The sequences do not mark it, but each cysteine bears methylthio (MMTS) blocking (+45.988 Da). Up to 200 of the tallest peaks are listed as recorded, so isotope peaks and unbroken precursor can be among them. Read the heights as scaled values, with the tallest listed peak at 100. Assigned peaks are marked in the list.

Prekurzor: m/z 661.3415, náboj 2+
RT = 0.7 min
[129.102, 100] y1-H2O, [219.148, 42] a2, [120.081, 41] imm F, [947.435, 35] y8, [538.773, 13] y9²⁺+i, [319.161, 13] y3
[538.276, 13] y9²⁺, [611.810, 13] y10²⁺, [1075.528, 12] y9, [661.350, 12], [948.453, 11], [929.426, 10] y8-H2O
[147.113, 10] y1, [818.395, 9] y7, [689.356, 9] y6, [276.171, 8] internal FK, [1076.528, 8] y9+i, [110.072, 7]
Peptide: VFKEENQKGDK, probability 0.99
Monoisotopic mass: 1320.6674 Da | Intensity explained: 92% | Cleavages seen: 7 of 10 | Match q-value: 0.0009 | Species: Homo sapiens | Residues whose order the peaks leave open: N6-K8, G9-D10

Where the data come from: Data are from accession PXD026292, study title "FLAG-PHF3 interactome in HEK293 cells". The specimen is from Homo sapiens. Recorded for this sample: strain: HEK293T; material: cells (anti-FLAG immunoprecipitate); time: 48 h after transfection; extract: glycine eluate, trypsin digest. The protein sample was treated with trypsin for digestion. Acquisition details: instrument Q Exactive, fragmentation HCD.